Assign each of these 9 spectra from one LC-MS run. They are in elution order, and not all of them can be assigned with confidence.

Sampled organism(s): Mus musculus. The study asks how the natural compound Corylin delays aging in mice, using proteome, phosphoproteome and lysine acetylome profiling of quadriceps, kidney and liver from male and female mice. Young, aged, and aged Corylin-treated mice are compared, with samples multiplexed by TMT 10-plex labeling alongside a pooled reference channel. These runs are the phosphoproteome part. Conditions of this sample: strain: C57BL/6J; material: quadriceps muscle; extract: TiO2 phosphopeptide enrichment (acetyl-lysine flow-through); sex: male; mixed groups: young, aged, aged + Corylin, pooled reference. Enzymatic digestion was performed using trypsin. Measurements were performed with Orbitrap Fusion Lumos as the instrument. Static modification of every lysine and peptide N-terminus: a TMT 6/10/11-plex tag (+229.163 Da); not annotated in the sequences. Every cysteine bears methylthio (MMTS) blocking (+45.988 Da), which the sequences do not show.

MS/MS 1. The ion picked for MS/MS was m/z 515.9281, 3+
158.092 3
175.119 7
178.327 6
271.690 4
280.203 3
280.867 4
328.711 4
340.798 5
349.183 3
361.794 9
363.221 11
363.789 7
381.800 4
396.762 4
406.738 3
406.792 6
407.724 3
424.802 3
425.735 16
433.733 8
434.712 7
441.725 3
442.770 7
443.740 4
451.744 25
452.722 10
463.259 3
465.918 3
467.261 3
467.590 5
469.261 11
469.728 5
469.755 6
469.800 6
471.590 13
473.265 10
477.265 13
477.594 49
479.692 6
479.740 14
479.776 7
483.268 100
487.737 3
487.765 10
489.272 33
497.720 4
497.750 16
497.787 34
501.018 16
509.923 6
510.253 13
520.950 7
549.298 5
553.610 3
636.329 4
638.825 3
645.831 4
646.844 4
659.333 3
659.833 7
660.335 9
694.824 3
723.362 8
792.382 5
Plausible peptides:
  RRNS(ph)SSSLSSR | 98%
Calculated mass: 1544.7623 Da; Bonds covered: 7 of 10; Species: Mus musculus
Labelled peaks:
158.092 3 y1-NH3
175.119 7 y1
178.327 6 unassigned
271.690 4 b2++
280.203 3 unassigned
280.867 4 unassigned
328.711 4 b3++
340.798 5 unassigned
349.183 3 y3
361.794 9 unassigned
363.221 11 b4-H3PO4++
363.789 7 unassigned
381.800 4 unassigned
396.762 4 unassigned
406.738 3 b5-H3PO4++
406.792 6 unassigned
407.724 3 unassigned
424.802 3 unassigned
425.735 16 unassigned
433.733 8 unassigned
434.712 7 unassigned
441.725 3 unassigned
442.770 7 unassigned
443.740 4 unassigned
451.744 25 unassigned
452.722 10 unassigned
463.259 3 unassigned
465.918 3 unassigned
467.261 3 unassigned
467.590 5 unassigned
469.261 11 unassigned
469.728 5 unassigned
469.755 6 unassigned
469.800 6 unassigned
471.590 13 unassigned
473.265 10 unassigned
477.265 13 unassigned
477.594 49 unassigned
479.692 6 unassigned
479.740 14 unassigned
479.776 7 unassigned
483.268 100 p-H3PO4+++
487.737 3 unassigned
487.765 10 unassigned
489.272 33 unassigned
497.720 4 unassigned
497.750 16 unassigned
497.787 34 unassigned
501.018 16 unassigned
509.923 6 p-H2O+++
510.253 13 p-NH3+++
520.950 7 unassigned
549.298 5 y5
553.610 3 unassigned
636.329 4 y6
638.825 3 unassigned
645.831 4 unassigned
646.844 4 unassigned
659.333 3 unassigned
659.833 7 unassigned
660.335 9 unassigned
694.824 3 unassigned
723.362 8 y7
792.382 5 y8-H3PO4

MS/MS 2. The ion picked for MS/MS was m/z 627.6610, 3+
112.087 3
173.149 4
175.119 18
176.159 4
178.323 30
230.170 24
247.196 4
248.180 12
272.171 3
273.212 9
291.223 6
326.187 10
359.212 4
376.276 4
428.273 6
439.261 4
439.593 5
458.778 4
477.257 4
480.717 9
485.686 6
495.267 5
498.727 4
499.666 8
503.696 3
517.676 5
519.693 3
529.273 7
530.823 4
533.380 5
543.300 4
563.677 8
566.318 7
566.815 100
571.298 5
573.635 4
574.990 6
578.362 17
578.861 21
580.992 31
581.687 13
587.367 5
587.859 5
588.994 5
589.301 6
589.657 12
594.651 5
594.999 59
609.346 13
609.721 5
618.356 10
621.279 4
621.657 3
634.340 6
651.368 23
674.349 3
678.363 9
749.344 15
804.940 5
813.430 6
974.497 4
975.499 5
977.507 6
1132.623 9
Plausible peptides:
  EAKETDPGS(ph)PRR | 90%
Calculated mass: 1879.9559 Da; Bonds covered: 5 of 11; Species: Mus musculus
Labelled peaks:
112.087 3 R-NH3 immonium
173.149 4 unassigned
175.119 18 y1
176.159 4 unassigned
178.323 30 unassigned
230.170 24 cleaved tag
247.196 4 unassigned
248.180 12 unassigned
272.171 3 unassigned
273.212 9 unassigned
291.223 6 unassigned
326.187 10 y6-H3PO4++
359.212 4 b1
376.276 4 unassigned
428.273 6 y3
439.261 4 unassigned
439.593 5 unassigned
458.778 4 b4++
477.257 4 unassigned
480.717 9 unassigned
485.686 6 unassigned
495.267 5 unassigned
498.727 4 unassigned
499.666 8 unassigned
503.696 3 unassigned
517.676 5 unassigned
519.693 3 unassigned
529.273 7 unassigned
530.823 4 unassigned
533.380 5 unassigned
543.300 4 unassigned
563.677 8 unassigned
566.318 7 unassigned
566.815 100 b6++
571.298 5 unassigned
573.635 4 unassigned
574.990 6 unassigned
578.362 17 unassigned
578.861 21 unassigned
580.992 31 unassigned
581.687 13 unassigned
587.367 5 unassigned
587.859 5 unassigned
588.994 5 unassigned
589.301 6 unassigned
589.657 12 unassigned
594.651 5 unassigned
594.999 59 p-H3PO4+++
609.346 13 unassigned
609.721 5 unassigned
618.356 10 unassigned
621.279 4 unassigned
621.657 3 p-H2O+++
634.340 6 unassigned
651.368 23 y6-H3PO4
674.349 3 unassigned
678.363 9 b9-H3PO4++
749.344 15 y6
804.940 5 b11-H3PO4++
813.430 6 unassigned
974.497 4 unassigned
975.499 5 unassigned
977.507 6 unassigned
1132.623 9 b6

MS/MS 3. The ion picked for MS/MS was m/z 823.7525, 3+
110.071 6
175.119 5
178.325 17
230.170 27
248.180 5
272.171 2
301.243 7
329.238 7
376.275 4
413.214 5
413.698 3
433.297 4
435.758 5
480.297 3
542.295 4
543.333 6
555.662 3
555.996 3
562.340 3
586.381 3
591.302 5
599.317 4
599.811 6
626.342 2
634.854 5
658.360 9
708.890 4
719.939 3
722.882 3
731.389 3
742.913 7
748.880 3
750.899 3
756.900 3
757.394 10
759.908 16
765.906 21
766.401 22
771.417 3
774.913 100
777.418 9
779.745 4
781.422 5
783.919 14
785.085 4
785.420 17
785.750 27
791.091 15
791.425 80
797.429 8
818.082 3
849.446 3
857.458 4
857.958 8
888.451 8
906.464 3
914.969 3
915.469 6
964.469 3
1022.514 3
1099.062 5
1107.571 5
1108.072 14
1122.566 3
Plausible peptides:
  VVDDTEPVRQSS(ph)EREGK | 50%
  VVDDTEPVRQS(ph)SEREGK | 35%
The doubt is over which residue is modified.
Labelled peaks (top candidate):
110.071 6 unassigned
175.119 5 unassigned
178.325 17 unassigned
230.170 27 cleaved tag
248.180 5 unassigned
272.171 2 unassigned
301.243 7 a1
329.238 7 b1
376.275 4 y1
413.214 5 unassigned
413.698 3 unassigned
433.297 4 y2
435.758 5 unassigned
480.297 3 unassigned
542.295 4 unassigned
543.333 6 b3
555.662 3 unassigned
555.996 3 unassigned
562.340 3 y3
586.381 3 unassigned
591.302 5 unassigned
599.317 4 unassigned
599.811 6 unassigned
626.342 2 unassigned
634.854 5 unassigned
658.360 9 b4
708.890 4 unassigned
719.939 3 unassigned
722.882 3 unassigned
731.389 3 unassigned
742.913 7 unassigned
748.880 3 unassigned
750.899 3 unassigned
756.900 3 unassigned
757.394 10 unassigned
759.908 16 unassigned
765.906 21 unassigned
766.401 22 unassigned
771.417 3 unassigned
774.913 100 unassigned
777.418 9 unassigned
779.745 4 unassigned
781.422 5 unassigned
783.919 14 unassigned
785.085 4 unassigned
785.420 17 unassigned
785.750 27 unassigned
791.091 15 p-H3PO4+++
791.425 80 unassigned
797.429 8 unassigned
818.082 3 p-NH3+++
849.446 3 unassigned
857.458 4 y13-H3PO4++
857.958 8 y13-H3PO4++ iso1
888.451 8 b6
906.464 3 unassigned
914.969 3 y14-H3PO4++
915.469 6 y14-H3PO4++ iso1
964.469 3 unassigned
1022.514 3 unassigned
1099.062 5 unassigned
1107.571 5 unassigned
1108.072 14 unassigned
1122.566 3 unassigned

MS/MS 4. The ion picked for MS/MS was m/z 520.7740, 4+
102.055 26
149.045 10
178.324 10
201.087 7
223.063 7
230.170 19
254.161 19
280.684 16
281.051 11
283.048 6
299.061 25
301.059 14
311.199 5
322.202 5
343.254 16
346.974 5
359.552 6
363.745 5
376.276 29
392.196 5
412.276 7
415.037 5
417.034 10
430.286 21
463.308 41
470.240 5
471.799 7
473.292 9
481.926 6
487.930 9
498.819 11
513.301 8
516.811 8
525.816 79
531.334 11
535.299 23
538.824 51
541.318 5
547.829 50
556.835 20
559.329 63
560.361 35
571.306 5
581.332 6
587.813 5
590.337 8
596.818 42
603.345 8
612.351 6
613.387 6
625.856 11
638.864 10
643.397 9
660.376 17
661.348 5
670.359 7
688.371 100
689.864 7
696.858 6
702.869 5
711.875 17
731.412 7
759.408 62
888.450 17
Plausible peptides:
  LSEEAEPRPTT(ph)PSK | 98%
Calculated mass: 2079.0655 Da; Bonds covered: 11 of 13; Species: Mus musculus
Labelled peaks:
102.055 26 E immonium
149.045 10 unassigned
178.324 10 unassigned
201.087 7 int EA
223.063 7 unassigned
230.170 19 cleaved tag
254.161 19 int PR
280.684 16 y3++
281.051 11 unassigned
283.048 6 unassigned
299.061 25 unassigned
301.059 14 unassigned
311.199 5 unassigned
322.202 5 y4-H3PO4++
343.254 16 b1
346.974 5 unassigned
359.552 6 unassigned
363.745 5 unassigned
376.276 29 y1
392.196 5 unassigned
412.276 7 b2-H2O
415.037 5 unassigned
417.034 10 unassigned
430.286 21 b2
463.308 41 y2
470.240 5 y6++
471.799 7 unassigned
473.292 9 unassigned
481.926 6 unassigned
487.930 9 unassigned
498.819 11 unassigned
513.301 8 unassigned
516.811 8 unassigned
525.816 79 unassigned
531.334 11 a3
535.299 23 unassigned
538.824 51 unassigned
541.318 5 b3-H2O
547.829 50 y8-H3PO4++
556.835 20 unassigned
559.329 63 b3
560.361 35 y3
571.306 5 b8++
581.332 6 unassigned
587.813 5 y8-H2O++
590.337 8 unassigned
596.818 42 y8++
603.345 8 unassigned
612.351 6 y9-H3PO4++
613.387 6 unassigned
625.856 11 unassigned
638.864 10 unassigned
643.397 9 y4-H3PO4
660.376 17 a4
661.348 5 unassigned
670.359 7 b10++
688.371 100 b4
689.864 7 unassigned
696.858 6 y10++
702.869 5 unassigned
711.875 17 b11-H3PO4++
731.412 7 a5
759.408 62 b5
888.450 17 b6

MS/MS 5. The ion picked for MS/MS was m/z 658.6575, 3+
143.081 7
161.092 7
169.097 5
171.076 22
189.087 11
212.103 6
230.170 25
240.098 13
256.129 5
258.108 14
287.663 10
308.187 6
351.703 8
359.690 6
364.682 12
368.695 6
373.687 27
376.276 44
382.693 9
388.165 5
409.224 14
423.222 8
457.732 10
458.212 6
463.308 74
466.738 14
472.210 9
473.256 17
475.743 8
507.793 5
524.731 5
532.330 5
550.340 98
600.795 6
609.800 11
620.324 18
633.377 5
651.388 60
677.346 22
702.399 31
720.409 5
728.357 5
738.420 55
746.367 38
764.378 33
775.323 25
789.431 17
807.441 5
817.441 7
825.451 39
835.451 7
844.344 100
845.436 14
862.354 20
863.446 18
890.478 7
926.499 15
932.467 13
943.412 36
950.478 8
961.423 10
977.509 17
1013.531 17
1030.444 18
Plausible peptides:
  SSS(ph)FGSVSTSSTSSK | 40%
  SS(ph)SFGSVSTSSTSSK | 30%
  S(ph)SSFGSVSTSSTSSK | 25%
The doubt is over which residue is modified.
Species: Mus musculus
Labelled peaks (top candidate):
143.081 7 unassigned
161.092 7 int ST-CO
169.097 5 unassigned
171.076 22 int ST-H2O
189.087 11 int ST
212.103 6 unassigned
230.170 25 cleaved tag
240.098 13 unassigned
256.129 5 unassigned
258.108 14 unassigned
287.663 10 unassigned
308.187 6 unassigned
351.703 8 unassigned
359.690 6 unassigned
364.682 12 unassigned
368.695 6 unassigned
373.687 27 unassigned
376.276 44 y1
382.693 9 unassigned
388.165 5 unassigned
409.224 14 unassigned
423.222 8 unassigned
457.732 10 unassigned
458.212 6 unassigned
463.308 74 y2
466.738 14 unassigned
472.210 9 unassigned
473.256 17 b3-H3PO4
475.743 8 unassigned
507.793 5 unassigned
524.731 5 unassigned
532.330 5 y3-H2O
550.340 98 y3
600.795 6 unassigned
609.800 11 unassigned
620.324 18 b4-H3PO4
633.377 5 y4-H2O
651.388 60 y4
677.346 22 b5-H3PO4
702.399 31 unassigned
720.409 5 y5-H2O
728.357 5 unassigned
738.420 55 y5
746.367 38 unassigned
764.378 33 b6-H3PO4
775.323 25 b5
789.431 17 unassigned
807.441 5 y6-H2O
817.441 7 unassigned
825.451 39 y6
835.451 7 unassigned
844.344 100 b6-H2O
845.436 14 unassigned
862.354 20 b6
863.446 18 b7-H3PO4
890.478 7 unassigned
926.499 15 y7
932.467 13 unassigned
943.412 36 b7-H2O
950.478 8 b8-H3PO4
961.423 10 b7
977.509 17 unassigned
1013.531 17 y8
1030.444 18 b8-H2O

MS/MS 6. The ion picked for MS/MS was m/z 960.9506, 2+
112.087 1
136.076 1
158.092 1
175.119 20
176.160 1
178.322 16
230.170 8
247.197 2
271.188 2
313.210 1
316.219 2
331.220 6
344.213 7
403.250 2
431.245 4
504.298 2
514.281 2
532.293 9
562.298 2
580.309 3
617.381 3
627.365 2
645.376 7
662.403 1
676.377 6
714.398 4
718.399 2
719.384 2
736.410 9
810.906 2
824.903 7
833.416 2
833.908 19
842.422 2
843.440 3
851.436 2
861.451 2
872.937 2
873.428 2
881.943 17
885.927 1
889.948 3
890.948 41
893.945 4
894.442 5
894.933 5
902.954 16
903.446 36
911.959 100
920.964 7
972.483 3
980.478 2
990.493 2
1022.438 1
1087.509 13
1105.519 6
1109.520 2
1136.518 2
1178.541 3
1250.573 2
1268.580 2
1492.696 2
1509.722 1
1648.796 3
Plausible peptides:
  NSTLS(ph)EEDYIERR | 99%
Calculated mass: 1919.8829 Da; Bonds covered: 10 of 12; Species: Mus musculus
Labelled peaks:
112.087 1 R-NH3 immonium
136.076 1 Y immonium
158.092 1 y1-NH3
175.119 20 y1
176.160 1 unassigned
178.322 16 unassigned
230.170 8 cleaved tag
247.197 2 unassigned
271.188 2 unassigned
313.210 1 y2-H2O
316.219 2 a1
331.220 6 y2
344.213 7 b1
403.250 2 a2
431.245 4 b2
504.298 2 a3
514.281 2 b3-H2O
532.293 9 b3
562.298 2 int YIER
580.309 3 unassigned
617.381 3 a4
627.365 2 b4-H2O
645.376 7 b4
662.403 1 unassigned
676.377 6 unassigned
714.398 4 b5-H3PO4
718.399 2 y5-H2O
719.384 2 y5-NH3
736.410 9 y5
810.906 2 unassigned
824.903 7 b12-H3PO4++
833.416 2 unassigned
833.908 19 unassigned
842.422 2 unassigned
843.440 3 b6-H3PO4
851.436 2 y6
861.451 2 unassigned
872.937 2 unassigned
873.428 2 unassigned
881.943 17 unassigned
885.927 1 unassigned
889.948 3 unassigned
890.948 41 unassigned
893.945 4 unassigned
894.442 5 unassigned
894.933 5 unassigned
902.954 16 unassigned
903.446 36 unassigned
911.959 100 p-H3PO4++
920.964 7 unassigned
972.483 3 b7-H3PO4
980.478 2 y7
990.493 2 unassigned
1022.438 1 unassigned
1087.509 13 b8-H3PO4
1105.519 6 unassigned
1109.520 2 y8
1136.518 2 unassigned
1178.541 3 y9-H3PO4
1250.573 2 b9-H3PO4
1268.580 2 unassigned
1492.696 2 b11-H3PO4
1509.722 1 unassigned
1648.796 3 b12-H3PO4

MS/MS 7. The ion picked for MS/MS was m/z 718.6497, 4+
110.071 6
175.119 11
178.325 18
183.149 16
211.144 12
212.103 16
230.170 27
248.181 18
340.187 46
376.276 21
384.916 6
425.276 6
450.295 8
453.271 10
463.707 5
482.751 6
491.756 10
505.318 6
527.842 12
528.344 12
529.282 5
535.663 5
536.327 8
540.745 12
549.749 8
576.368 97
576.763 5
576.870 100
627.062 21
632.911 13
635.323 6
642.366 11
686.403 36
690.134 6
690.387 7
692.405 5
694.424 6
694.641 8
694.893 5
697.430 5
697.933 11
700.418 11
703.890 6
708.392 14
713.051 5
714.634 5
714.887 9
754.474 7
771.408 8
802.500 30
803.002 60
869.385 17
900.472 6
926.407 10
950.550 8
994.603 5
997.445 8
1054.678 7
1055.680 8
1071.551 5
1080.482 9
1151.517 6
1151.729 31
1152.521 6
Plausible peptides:
  ETS(ph)LEGATAVPLEIPPSHKK | 60%
  ET(ph)SLEGATAVPLEIPPSHKK | 40%
The doubt is over which residue is modified.
Species: Mus musculus
Labelled peaks (top candidate):
110.071 6 H immonium
175.119 11 unassigned
178.325 18 unassigned
183.149 16 unassigned
211.144 12 unassigned
212.103 16 unassigned
230.170 27 cleaved tag
248.181 18 unassigned
340.187 46 int PLE
376.276 21 y1
384.916 6 unassigned
425.276 6 unassigned
450.295 8 unassigned
453.271 10 int PLEI
463.707 5 unassigned
482.751 6 unassigned
491.756 10 unassigned
505.318 6 unassigned
527.842 12 y5++
528.344 12 y5++ iso1
529.282 5 b3-H3PO4
535.663 5 unassigned
536.327 8 unassigned
540.745 12 unassigned
549.749 8 unassigned
576.368 97 y6++
576.763 5 unassigned
576.870 100 y6++ iso1
627.062 21 unassigned
632.911 13 y7++
635.323 6 unassigned
642.366 11 b4-H3PO4
686.403 36 unassigned
690.134 6 unassigned
690.387 7 unassigned
692.405 5 unassigned
694.424 6 unassigned
694.641 8 unassigned
694.893 5 unassigned
697.430 5 y8++
697.933 11 unassigned
700.418 11 unassigned
703.890 6 unassigned
708.392 14 unassigned
713.051 5 unassigned
714.634 5 unassigned
714.887 9 unassigned
754.474 7 unassigned
771.408 8 b5-H3PO4
802.500 30 y10++
803.002 60 unassigned
869.385 17 b5
900.472 6 unassigned
926.407 10 b6
950.550 8 unassigned
994.603 5 unassigned
997.445 8 b7
1054.678 7 y5
1055.680 8 y5 iso1
1071.551 5 b9-H3PO4
1080.482 9 b8-H2O
1151.517 6 b9-H2O
1151.729 31 y6
1152.521 6 b9-H2O iso1

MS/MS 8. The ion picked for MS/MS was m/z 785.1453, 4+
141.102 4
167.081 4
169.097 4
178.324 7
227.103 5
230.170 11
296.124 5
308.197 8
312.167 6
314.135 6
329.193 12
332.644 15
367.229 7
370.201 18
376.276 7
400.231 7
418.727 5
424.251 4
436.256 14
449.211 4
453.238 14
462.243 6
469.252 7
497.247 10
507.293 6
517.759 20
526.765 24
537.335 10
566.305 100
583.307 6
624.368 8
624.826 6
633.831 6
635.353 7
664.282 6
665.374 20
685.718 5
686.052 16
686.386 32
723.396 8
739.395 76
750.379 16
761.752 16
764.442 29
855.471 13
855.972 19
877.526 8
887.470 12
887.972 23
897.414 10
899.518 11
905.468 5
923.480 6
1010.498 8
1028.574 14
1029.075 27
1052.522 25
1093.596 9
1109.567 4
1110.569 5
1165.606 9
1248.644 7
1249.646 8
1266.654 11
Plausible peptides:
  HGLSDPSEITPPIQAQDM(ox)IVVPS(ph)APGR | 99%
Calculated mass: 3136.5467 Da; Bonds covered: 13 of 26; Species: Mus musculus
Labelled peaks:
141.102 4 int AP-CO
167.081 4 unassigned
169.097 4 int AP
178.324 7 unassigned
227.103 5 unassigned
230.170 11 cleaved tag
296.124 5 int PSE-H2O
308.197 8 int PPI
312.167 6 y3-NH3
314.135 6 int PSE
329.193 12 y3
332.644 15 y6++
367.229 7 b1
370.201 18 b5++
376.276 7 unassigned
400.231 7 y4
418.727 5 b6++
424.251 4 b2
436.256 14 int PPIQ
449.211 4 unassigned
453.238 14 b7-H2O++
462.243 6 b7++
469.252 7 y5-H3PO4
497.247 10 unassigned
507.293 6 int PPIQA
517.759 20 b8-H2O++
526.765 24 b8++
537.335 10 b3
566.305 100 y6-H3PO4
583.307 6 b9++
624.368 8 b4
624.826 6 b10-H2O++
633.831 6 b10++
635.353 7 int PPIQAQ
664.282 6 y6
665.374 20 y7-H3PO4
685.718 5 unassigned
686.052 16 unassigned
686.386 32 unassigned
723.396 8 unassigned
739.395 76 b5
750.379 16 unassigned
761.752 16 unassigned
764.442 29 y8-H3PO4
855.471 13 unassigned
855.972 19 unassigned
877.526 8 y9-H3PO4
887.470 12 y17-H3PO4++
887.972 23 y17-H3PO4++ iso1
897.414 10 unassigned
899.518 11 unassigned
905.468 5 b7-H2O
923.480 6 b7
1010.498 8 unassigned
1028.574 14 unassigned
1029.075 27 unassigned
1052.522 25 b8
1093.596 9 unassigned
1109.567 4 unassigned
1110.569 5 unassigned
1165.606 9 b9
1248.644 7 b10-H2O
1249.646 8 b10-H2O iso1
1266.654 11 b10

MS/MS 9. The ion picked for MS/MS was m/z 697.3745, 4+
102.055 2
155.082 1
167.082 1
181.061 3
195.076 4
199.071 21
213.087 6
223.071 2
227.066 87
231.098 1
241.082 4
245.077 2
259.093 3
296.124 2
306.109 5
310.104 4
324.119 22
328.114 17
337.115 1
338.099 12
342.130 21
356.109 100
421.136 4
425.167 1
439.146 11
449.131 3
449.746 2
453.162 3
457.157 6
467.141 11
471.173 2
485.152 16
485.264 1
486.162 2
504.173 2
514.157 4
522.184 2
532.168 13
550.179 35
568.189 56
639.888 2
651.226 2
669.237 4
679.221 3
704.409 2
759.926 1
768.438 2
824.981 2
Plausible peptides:
  QLS(ph)TEQAALQESLEKESK | 35%
  QLST(ph)EQAALQESLEKESK | 25%
The doubt is over which residue is modified.
Labelled peaks (top candidate):
102.055 2 E immonium
155.082 1 unassigned
167.082 1 unassigned
181.061 3 unassigned
195.076 4 unassigned
199.071 21 unassigned
213.087 6 unassigned
223.071 2 unassigned
227.066 87 unassigned
231.098 1 unassigned
241.082 4 unassigned
245.077 2 unassigned
259.093 3 unassigned
296.124 2 unassigned
306.109 5 unassigned
310.104 4 unassigned
324.119 22 unassigned
328.114 17 unassigned
337.115 1 unassigned
338.099 12 unassigned
342.130 21 unassigned
356.109 100 unassigned
421.136 4 unassigned
425.167 1 unassigned
439.146 11 unassigned
449.131 3 unassigned
449.746 2 unassigned
453.162 3 unassigned
457.157 6 unassigned
467.141 11 unassigned
471.173 2 unassigned
485.152 16 unassigned
485.264 1 unassigned
486.162 2 unassigned
504.173 2 unassigned
514.157 4 unassigned
522.184 2 unassigned
532.168 13 unassigned
550.179 35 unassigned
568.189 56 unassigned
639.888 2 y7++
651.226 2 unassigned
669.237 4 unassigned
679.221 3 unassigned
704.409 2 y8++
759.926 1 y9-NH3++
768.438 2 y9++
824.981 2 y10++